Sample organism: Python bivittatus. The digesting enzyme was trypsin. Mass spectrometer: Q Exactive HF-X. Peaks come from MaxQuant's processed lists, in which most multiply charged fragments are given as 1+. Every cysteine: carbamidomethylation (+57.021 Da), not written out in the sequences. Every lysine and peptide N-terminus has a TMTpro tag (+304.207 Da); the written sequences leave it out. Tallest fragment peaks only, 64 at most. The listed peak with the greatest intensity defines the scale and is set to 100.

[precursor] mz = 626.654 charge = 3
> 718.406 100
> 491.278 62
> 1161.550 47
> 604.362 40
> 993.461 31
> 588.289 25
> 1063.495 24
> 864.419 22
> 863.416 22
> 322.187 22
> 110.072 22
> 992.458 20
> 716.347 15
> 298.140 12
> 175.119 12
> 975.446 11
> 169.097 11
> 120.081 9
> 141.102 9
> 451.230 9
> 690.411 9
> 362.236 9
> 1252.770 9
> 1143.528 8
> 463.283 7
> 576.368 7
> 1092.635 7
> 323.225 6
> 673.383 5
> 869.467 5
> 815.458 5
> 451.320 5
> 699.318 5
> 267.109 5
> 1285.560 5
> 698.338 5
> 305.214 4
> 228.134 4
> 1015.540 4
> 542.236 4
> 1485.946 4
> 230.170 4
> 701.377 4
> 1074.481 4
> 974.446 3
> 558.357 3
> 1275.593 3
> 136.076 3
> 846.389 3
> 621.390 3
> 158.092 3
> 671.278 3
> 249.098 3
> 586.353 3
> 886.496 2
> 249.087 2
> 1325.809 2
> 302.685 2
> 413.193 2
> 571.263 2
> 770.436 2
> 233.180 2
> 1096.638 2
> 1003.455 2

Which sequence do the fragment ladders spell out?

The precursor ion (m/z 626.654, charge 3+) has a neutral mass of 1876.940 Da.

For the y series, read from the C-terminus and start from water plus a proton (19.018):
y1 175.119: +156.101 = R
y2 322.187: +147.068 = F
y3 451.230: +129.043 = E
y4 588.289: +137.059 = H
y5 716.347: +128.058 = Q
y6 863.416: +147.069 = F
y7 992.458: +129.042 = E
y8 1063.495: +71.037 = A
Gap from the last y ion to MH+: 814.45 = a gap of unknown composition

b series read N-terminus first; origin at a proton (1.007):
b1 362.236: +361.229 = G with the terminal +304.21
b2 491.278: +129.042 = E
b3 604.362: +113.084 = L/I
b4 718.406: +114.044 = N
b5 815.458: +97.052 = P
b6 886.496: +71.038 = A
b7 1015.540: +129.044 = E

For the matched peptide, GELNPAEFQHEFR, the calculated mass is 1876.939 Da. The ladders do not distinguish L from I.

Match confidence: near certain
Peak labels: [(175.119, "y1"), (322.187, "y2"), (451.230, "y3"), (588.289, "y4"), (716.347, "y5"), (863.416, "y6"), (992.458, "y7"), (1063.495, "y8"), (362.236, "b1"), (491.278, "b2"), (604.362, "b3"), (718.406, "b4"), (815.458, "b5"), (886.496, "b6"), (1015.540, "b7"), (158.092, "y1-NH3"), (571.263, "y4-NH3"), (698.338, "y5-H2O"), (699.318, "y5-NH3"), (846.389, "y6-NH3"), (974.446, "y7-H2O"), (1143.528, "y9-NH3"), (586.353, "b3-H2O"), (701.377, "b4-NH3"), (869.467, "b6-NH3"), (463.283, "a2"), (576.368, "a3"), (690.411, "a4"), (141.102, "PA-CO internal"), (169.097, "PA internal"), (228.134, "LN internal"), (249.098, "HE-H2O internal"), (267.109, "HE internal"), (298.140, "PAE internal"), (413.193, "FQH internal"), (542.236, "EFQH internal"), (110.072, "immonium H"), (120.081, "immonium F"), (305.214, "cleaved tag"), (864.419, "y6 isotope")]